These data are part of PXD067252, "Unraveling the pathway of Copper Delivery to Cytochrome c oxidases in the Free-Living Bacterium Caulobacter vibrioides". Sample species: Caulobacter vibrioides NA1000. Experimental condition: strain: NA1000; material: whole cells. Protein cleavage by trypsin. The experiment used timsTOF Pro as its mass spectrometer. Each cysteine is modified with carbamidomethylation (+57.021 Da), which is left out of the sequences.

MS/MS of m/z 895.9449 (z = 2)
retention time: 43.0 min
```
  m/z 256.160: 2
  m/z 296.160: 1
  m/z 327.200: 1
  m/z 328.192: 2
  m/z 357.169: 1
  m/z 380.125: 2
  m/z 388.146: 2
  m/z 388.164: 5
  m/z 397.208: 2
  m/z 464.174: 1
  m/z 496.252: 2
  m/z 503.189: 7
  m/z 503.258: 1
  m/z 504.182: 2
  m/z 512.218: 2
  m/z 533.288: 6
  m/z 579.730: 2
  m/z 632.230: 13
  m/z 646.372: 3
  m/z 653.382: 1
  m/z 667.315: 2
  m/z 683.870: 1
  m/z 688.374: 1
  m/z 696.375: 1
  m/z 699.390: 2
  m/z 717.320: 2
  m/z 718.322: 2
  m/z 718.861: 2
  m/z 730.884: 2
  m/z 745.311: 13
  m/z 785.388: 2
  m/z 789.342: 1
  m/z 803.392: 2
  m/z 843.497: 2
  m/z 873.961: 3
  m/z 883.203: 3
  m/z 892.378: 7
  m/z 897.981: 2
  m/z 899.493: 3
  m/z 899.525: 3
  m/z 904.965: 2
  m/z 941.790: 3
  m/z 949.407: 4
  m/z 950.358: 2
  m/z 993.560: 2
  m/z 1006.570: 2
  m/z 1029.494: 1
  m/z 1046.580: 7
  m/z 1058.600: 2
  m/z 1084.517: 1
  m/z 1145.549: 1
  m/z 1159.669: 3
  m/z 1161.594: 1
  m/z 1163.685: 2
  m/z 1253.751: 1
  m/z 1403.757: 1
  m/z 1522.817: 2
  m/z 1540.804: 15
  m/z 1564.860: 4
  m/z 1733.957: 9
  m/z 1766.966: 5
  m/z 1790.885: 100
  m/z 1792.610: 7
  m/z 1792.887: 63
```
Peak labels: 388.164 b3; 503.189 b4; 533.288 y4; 632.230 b5; 646.372 y5; 717.320 a6; 745.311 b6; 892.378 b7; 899.525 y8; 949.407 b8; 1046.580 y9; 1145.549 b10; 1159.669 y10; 1403.757 y12; 1540.804 y13; 1790.885 parent
Top candidate: SYHDEIFGPVLQMVR
Estimated confidence: 99%
Theoretical neutral mass: 1789.8821 Da
Backbone bonds with an ion: 9 of 14
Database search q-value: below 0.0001
Source protein: methylmalonate-semialdehyde dehydrogenase (CoA acylating) (iolA, A0A0H3C960)
Residues: 380-394
Species: Caulobacter vibrioides
Observed mass: 1789.875 Da
Residues the ladder does not order: S1-Y2, P9-V10, Q12-R15